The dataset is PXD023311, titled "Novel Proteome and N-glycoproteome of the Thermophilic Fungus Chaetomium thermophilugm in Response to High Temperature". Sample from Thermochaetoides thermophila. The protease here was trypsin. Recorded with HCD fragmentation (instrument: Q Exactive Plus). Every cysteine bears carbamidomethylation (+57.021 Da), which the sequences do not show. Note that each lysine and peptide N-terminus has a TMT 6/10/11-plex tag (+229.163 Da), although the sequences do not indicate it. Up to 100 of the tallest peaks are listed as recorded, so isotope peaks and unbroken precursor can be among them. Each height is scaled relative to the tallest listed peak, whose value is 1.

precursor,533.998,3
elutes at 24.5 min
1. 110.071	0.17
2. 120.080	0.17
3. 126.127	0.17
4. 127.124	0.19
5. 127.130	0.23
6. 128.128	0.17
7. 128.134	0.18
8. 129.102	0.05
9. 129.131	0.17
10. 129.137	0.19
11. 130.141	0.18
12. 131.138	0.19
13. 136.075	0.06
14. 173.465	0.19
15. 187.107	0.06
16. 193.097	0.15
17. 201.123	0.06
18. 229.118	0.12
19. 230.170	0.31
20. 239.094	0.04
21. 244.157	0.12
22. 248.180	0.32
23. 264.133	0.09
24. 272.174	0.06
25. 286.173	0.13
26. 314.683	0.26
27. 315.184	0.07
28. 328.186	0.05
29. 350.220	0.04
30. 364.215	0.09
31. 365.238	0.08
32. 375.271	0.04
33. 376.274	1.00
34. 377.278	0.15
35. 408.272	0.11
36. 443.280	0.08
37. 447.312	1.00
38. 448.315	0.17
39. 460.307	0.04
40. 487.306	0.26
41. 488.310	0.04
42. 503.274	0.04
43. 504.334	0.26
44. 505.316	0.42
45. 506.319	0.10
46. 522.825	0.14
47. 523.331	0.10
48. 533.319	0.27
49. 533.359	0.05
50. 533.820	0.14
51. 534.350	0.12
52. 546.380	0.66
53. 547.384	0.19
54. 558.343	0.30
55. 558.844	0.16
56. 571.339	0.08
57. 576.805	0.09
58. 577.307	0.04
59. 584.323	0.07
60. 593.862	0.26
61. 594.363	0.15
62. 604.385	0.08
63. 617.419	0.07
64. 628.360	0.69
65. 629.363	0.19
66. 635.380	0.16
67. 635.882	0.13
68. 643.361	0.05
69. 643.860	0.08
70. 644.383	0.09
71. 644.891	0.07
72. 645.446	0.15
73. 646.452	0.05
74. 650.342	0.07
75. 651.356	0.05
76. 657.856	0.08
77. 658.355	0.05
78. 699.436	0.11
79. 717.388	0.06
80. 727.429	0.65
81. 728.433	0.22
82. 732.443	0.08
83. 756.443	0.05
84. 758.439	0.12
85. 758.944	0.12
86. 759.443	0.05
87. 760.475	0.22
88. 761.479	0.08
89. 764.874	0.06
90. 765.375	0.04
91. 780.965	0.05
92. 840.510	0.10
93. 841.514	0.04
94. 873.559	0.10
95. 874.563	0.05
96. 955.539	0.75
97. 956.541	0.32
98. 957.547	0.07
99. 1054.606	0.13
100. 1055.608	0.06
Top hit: VNQGVLDVVAK (0.99)
PTMs: only the fixed ones
Molecular formula: C66[13C]8H128N16[15N]2O20
Share of listed intensity explained: 58%
Protein: Uncharacterized protein (CTHT_0005060, G0RY16)
Assignments:
126.127  reporter
127.124  reporter
127.130  reporter
128.128  reporter
128.134  reporter
129.131  reporter
129.137  reporter
130.141  reporter
131.138  reporter
201.123  int(LD-28)
229.118  int(LD)
230.170  tag ion
328.186  int(VLD)
376.274  y_1
377.278  y_1 isotope
443.280  b_2
447.312  y_2
448.315  y_2 isotope
546.380  y_3
547.384  y_3 isotope
571.339  b_3
628.360  b_4
629.363  b_4 isotope
645.446  y_4
646.452  y_4 isotope
699.436  a_5
727.429  b_5
728.433  b_5 isotope
760.475  y_5
761.479  y_5 isotope
840.510  b_6
841.514  b_6 isotope
873.559  y_6
874.563  y_6 isotope
955.539  b_7
956.541  b_7 isotope
957.547  b_7 2nd isotope
1054.606  b_8
1055.608  b_8 isotope